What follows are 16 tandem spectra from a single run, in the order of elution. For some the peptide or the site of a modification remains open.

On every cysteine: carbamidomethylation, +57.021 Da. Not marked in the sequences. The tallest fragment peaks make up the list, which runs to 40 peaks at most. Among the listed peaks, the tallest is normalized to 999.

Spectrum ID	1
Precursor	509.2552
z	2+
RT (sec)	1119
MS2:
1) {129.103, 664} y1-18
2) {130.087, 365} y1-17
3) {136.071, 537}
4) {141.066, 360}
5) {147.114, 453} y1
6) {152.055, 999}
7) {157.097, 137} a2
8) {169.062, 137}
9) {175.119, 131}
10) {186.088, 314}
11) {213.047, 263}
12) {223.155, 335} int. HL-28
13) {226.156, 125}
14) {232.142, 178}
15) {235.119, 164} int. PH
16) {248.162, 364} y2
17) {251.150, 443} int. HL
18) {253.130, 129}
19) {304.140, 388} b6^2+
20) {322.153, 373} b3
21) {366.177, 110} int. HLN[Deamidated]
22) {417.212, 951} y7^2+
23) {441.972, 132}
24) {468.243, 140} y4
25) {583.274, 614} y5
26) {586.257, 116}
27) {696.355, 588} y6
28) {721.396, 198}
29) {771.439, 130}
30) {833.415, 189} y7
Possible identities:
1. SPHLN[Deamidated]GYTK, probability 0.98
Bond coverage: 7 of 8 | Protein's organism: Brucella abortus

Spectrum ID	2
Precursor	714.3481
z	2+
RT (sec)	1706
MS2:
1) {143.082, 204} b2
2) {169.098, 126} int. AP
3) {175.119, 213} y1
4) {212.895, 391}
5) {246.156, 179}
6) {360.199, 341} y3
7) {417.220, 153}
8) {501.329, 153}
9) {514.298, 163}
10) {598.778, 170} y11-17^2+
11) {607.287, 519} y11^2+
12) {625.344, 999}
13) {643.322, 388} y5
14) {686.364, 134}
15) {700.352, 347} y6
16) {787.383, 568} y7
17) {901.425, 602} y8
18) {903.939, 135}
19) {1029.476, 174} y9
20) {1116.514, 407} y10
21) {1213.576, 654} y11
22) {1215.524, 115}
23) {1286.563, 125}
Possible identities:
1. AAAPSQNSGPWGQR selected as M+1, probability 0.99
Bond coverage: 10 of 13 | Protein's organism: Brucella abortus

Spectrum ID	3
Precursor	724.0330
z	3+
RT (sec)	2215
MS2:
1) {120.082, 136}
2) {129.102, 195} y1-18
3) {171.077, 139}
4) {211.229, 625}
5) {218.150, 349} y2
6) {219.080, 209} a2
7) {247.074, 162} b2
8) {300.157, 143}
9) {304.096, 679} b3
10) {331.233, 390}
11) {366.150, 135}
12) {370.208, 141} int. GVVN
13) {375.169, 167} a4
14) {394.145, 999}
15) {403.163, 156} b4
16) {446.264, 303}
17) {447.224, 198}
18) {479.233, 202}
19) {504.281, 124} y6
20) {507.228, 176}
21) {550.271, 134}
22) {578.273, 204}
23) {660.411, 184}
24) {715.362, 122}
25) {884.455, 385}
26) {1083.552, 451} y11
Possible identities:
1. DMGVVNTPSGKPTMHLTGGAAK selected as M+1, probability 0.65
2. DMGVVN[Deamidated]TPSGKPTMHLTGGAAK, probability 0.25
Protein's organism: Brucella abortus

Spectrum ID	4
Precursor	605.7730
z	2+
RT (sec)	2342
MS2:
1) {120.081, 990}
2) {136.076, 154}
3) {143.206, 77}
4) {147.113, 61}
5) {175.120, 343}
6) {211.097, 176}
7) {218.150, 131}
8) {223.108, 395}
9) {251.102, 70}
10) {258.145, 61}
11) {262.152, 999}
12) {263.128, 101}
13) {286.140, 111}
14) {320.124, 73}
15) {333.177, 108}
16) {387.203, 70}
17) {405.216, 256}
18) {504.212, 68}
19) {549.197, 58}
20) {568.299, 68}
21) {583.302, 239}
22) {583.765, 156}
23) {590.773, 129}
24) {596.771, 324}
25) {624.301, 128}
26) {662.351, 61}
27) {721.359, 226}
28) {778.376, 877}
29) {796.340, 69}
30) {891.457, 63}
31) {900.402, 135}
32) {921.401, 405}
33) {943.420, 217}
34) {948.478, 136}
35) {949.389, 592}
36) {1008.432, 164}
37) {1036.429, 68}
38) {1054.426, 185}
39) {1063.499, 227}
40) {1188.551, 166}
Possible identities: none found

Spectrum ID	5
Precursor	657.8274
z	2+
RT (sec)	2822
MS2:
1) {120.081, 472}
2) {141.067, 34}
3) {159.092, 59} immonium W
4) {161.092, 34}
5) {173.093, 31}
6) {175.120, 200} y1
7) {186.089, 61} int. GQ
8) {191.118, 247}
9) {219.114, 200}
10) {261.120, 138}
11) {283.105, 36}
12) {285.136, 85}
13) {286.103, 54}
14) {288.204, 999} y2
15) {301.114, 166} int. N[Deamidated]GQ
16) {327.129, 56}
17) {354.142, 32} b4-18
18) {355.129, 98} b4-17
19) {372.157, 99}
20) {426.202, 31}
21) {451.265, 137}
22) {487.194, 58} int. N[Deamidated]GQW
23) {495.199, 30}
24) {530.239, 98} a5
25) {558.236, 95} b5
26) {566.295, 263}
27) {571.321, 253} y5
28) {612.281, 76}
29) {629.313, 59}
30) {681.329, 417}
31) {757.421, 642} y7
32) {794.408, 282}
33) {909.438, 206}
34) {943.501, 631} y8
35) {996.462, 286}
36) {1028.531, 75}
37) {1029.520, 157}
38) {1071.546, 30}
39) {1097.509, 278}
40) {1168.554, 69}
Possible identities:
1. AN[Deamidated]GQWVSPADIR, probability 0.90
Bond coverage: 5 of 11 | Protein's organism: Brucella abortus

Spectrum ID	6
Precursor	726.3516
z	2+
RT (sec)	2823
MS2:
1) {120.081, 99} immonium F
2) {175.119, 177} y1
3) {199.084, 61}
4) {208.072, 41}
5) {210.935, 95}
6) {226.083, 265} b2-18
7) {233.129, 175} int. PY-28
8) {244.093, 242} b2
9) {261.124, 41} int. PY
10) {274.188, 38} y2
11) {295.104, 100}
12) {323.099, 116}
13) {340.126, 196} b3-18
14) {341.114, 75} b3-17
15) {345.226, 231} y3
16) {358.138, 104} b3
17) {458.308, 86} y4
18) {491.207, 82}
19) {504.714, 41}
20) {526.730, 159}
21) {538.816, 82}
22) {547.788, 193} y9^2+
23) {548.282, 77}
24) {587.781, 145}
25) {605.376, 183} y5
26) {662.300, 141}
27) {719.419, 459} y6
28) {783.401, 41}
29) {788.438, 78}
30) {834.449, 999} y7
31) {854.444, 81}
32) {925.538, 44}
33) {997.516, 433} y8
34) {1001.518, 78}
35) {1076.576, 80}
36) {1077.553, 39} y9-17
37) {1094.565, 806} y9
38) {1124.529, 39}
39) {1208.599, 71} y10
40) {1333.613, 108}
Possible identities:
1. ENNPYN[Deamidated]NFIAVR, probability 0.98
Bond coverage: 10 of 11 | Protein's organism: Brucella abortus

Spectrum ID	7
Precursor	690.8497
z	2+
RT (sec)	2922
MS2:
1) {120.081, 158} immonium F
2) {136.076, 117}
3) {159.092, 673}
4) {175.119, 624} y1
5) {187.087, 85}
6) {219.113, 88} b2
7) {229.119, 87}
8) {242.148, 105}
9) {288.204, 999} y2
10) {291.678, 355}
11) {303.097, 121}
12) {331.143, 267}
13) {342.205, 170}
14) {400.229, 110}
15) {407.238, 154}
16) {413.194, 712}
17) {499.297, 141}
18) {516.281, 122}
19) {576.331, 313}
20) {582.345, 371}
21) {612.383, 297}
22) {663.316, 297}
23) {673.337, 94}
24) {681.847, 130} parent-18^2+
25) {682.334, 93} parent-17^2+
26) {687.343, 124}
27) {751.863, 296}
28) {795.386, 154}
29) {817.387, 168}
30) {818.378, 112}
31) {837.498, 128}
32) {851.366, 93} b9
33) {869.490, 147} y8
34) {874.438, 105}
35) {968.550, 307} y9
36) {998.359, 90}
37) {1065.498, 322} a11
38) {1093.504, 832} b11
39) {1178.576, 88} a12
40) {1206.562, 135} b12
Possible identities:
1. FAGDVPGNAIELR and a sodium ion in place of a proton (+21.982 Da), position not fixed by the fragments, probability 0.90
Protein's organism: Brucella abortus

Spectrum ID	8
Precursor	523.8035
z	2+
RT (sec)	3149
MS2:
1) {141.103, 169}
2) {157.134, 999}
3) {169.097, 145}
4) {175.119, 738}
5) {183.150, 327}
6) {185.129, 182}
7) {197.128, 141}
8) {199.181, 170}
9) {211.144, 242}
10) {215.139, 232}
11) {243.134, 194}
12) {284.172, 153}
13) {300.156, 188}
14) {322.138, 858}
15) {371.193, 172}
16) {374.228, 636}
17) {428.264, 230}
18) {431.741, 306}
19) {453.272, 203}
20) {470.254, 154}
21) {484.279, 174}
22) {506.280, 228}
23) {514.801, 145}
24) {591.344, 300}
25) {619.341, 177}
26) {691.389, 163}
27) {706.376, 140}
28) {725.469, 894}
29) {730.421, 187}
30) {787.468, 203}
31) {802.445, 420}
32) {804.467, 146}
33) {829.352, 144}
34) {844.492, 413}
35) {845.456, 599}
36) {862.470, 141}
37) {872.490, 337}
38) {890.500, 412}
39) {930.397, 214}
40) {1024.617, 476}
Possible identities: none found

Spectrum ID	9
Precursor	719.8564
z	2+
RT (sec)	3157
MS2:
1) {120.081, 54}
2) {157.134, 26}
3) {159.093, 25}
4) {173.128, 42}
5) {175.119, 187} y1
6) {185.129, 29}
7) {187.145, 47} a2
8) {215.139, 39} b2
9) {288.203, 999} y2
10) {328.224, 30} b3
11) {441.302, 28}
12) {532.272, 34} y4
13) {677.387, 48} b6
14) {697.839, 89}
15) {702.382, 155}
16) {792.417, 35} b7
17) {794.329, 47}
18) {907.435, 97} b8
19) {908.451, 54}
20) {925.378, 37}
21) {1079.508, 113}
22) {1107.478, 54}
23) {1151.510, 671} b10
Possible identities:
1. TILIVDDDEDLR with a sodium ion in place of a proton (+21.982 Da); the site is not settled, probability 0.90
Protein's organism: Brucella abortus

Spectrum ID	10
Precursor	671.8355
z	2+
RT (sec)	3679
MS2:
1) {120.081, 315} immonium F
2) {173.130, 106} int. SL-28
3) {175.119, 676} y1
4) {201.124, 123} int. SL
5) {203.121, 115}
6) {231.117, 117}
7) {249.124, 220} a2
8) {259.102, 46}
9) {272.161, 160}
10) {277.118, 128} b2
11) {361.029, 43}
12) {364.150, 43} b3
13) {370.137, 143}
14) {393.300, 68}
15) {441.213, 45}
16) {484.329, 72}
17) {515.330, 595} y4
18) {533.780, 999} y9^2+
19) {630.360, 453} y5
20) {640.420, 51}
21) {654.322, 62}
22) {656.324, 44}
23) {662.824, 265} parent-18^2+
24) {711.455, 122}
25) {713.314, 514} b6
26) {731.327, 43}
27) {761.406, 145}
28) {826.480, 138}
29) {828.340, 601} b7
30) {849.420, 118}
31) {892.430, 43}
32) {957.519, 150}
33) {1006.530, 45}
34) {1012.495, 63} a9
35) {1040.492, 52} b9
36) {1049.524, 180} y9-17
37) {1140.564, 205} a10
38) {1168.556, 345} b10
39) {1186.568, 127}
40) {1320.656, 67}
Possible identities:
1. FESLVDDLVQR with a sodium ion in place of a proton (+21.982 Da); the site is not settled, probability 0.90
Protein's organism: Brucella abortus

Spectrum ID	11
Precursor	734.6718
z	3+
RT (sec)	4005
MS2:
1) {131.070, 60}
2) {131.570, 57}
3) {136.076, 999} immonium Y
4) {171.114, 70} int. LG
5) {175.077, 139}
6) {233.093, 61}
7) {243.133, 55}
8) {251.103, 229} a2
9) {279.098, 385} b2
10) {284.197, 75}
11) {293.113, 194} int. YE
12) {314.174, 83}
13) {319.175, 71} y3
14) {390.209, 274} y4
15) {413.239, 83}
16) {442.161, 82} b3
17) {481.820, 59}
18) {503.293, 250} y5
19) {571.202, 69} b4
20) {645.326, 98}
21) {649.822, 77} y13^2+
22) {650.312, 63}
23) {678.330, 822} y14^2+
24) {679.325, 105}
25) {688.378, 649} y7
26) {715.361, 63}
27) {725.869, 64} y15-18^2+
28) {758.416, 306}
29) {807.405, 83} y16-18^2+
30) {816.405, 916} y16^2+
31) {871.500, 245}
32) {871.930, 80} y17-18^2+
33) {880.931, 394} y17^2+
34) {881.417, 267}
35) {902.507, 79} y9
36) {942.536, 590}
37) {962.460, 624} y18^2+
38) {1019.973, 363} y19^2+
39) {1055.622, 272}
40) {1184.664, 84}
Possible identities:
1. YDYEYLGSSAETLGQLASGR + a sodium ion in place of a proton (+21.982 Da) (site open), probability 0.90
Protein's organism: Brucella abortus

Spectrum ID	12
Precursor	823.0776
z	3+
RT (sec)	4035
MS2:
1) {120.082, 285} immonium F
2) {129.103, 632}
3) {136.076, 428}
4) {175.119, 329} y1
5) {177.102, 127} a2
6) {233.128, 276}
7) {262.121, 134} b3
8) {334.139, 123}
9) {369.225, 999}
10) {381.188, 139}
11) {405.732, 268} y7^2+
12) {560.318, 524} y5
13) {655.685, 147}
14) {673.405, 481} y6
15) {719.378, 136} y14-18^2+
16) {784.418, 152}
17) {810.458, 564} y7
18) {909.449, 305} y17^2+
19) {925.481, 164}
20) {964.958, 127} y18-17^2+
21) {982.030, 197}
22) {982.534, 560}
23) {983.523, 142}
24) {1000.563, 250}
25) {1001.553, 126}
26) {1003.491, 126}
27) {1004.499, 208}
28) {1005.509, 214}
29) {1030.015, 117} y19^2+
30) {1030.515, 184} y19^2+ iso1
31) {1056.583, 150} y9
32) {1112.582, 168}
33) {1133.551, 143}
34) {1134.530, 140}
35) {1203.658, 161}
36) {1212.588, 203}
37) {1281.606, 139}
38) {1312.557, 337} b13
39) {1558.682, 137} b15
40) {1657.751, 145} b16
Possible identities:
1. GFGFIQPDQGGADVFVHISAVQR + a sodium ion in place of a proton (+21.982 Da) (site open), probability 0.40

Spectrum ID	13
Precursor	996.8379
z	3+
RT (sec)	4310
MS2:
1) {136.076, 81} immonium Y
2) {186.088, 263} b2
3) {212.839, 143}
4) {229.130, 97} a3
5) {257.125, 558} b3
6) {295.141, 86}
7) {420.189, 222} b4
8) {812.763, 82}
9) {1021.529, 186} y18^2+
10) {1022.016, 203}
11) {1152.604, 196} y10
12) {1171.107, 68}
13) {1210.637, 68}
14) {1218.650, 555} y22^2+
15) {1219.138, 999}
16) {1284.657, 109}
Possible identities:
1. NAAYMPPSLPGFSIEMKPQSIAQYAFK selected as M+2, probability 0.60

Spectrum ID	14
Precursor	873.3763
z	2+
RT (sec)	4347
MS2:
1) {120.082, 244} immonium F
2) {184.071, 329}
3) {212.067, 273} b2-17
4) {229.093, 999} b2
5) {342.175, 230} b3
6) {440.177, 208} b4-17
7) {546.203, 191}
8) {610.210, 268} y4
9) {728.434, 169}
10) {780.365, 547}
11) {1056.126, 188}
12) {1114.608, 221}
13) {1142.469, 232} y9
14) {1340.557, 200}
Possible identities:
1. NNLDFASNFLHM[Oxidation]CF, probability 0.85
Bond coverage: 4 of 13 | Protein's organism: Brucella abortus | Specificity: one end was not made by the enzyme

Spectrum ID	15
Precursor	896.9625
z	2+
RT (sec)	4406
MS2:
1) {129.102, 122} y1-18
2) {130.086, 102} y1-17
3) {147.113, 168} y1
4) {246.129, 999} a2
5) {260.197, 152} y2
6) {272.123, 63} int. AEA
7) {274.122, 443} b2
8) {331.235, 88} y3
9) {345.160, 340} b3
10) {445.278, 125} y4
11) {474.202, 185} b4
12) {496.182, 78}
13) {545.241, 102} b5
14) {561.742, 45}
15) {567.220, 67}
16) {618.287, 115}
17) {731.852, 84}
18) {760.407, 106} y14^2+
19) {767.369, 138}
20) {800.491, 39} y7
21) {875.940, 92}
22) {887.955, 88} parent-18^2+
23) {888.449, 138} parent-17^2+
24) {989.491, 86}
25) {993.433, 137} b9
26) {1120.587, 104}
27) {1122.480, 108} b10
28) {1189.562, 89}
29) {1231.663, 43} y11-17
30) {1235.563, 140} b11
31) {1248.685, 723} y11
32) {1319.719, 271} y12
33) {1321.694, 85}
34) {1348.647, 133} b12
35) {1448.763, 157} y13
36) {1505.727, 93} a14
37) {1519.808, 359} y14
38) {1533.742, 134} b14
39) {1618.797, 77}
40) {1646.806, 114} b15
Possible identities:
1. CIAEAPLTDELINALK with a sodium ion in place of a proton (+21.982 Da); the site is not settled, probability 0.90
Protein's organism: Brucella abortus

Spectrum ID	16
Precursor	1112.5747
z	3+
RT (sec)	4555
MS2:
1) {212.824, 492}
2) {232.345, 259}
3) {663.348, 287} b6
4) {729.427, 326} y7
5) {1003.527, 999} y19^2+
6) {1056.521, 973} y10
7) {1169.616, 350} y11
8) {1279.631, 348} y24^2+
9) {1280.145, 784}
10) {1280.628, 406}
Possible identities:
1. IVTDSFIGFGYQPVGIDHFALPDDDLAIAAR selected as M+2, probability 0.60

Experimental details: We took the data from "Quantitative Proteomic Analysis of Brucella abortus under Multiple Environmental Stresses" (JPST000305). The sample was prepared from Brucella abortus. Recorded for this sample: strain: 104-M; material: cells. Proteolysis was carried out with trypsin. Instrument for these spectra: Q Exactive.